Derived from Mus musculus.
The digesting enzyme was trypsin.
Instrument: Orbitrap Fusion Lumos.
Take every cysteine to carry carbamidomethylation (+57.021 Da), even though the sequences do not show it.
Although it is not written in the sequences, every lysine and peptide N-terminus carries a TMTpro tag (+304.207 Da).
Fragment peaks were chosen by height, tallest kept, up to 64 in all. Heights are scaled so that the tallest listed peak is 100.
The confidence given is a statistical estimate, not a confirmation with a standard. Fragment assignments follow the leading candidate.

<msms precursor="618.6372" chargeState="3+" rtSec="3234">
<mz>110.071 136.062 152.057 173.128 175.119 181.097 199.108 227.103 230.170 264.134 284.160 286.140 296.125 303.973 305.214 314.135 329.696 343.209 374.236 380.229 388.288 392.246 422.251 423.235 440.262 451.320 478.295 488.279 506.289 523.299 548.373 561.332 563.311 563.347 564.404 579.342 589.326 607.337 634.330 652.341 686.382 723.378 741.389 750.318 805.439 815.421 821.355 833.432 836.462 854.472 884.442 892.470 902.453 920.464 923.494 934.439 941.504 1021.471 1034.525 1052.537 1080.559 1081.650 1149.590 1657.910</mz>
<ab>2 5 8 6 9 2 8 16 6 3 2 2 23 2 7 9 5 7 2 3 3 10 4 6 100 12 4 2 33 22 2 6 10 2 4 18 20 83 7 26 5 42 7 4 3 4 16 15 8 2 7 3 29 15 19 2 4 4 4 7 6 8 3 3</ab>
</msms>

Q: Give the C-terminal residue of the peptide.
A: Arginine, written R.

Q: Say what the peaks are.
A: [(175.12, "y1 +R"), (343.21, "y3 +PA"), (440.26, "y4 +P"), (750.32, "y6 +ET(+79.97)"), (821.36, "y7 +A"), (934.44, "y8 +I"), (1021.47, "y9 +S"), (392.25, "b1 +S"), (506.29, "b2 +N"), (607.34, "b3 +T"), (833.43, "b5 +PE"), (920.46, "b6 +S"), (422.25, "y4-H2O"), (423.24, "y4-NH3"), (523.30, "y5-H3PO4"), (652.34, "y6-H3PO4"), (723.38, "y7-H3PO4"), (836.46, "y8-H3PO4"), (923.49, "y9-H3PO4"), (1052.54, "y10-H3PO4"), (1149.59, "y11-H3PO4"), (488.28, "b2-H2O"), (589.33, "b3-H2O"), (686.38, "b4-H2O"), (815.42, "b5-H2O"), (902.45, "b6-H2O"), (478.30, "a2"), (579.34, "a3"), (805.44, "a5"), (892.47, "a6"), (181.10, "int(TP-H2O)"), (199.11, "int(TP)"), (227.10, "int(PE)"), (296.13, "int(PES-H2O)"), (314.14, "int(PES)"), (305.21, "tag ion")]

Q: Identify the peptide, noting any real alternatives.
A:
1. SNTPESIAET(+79.97)PPAR: 0.99

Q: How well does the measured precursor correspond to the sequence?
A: Calculated m/z 618.6370 implies an error of +0.3 ppm.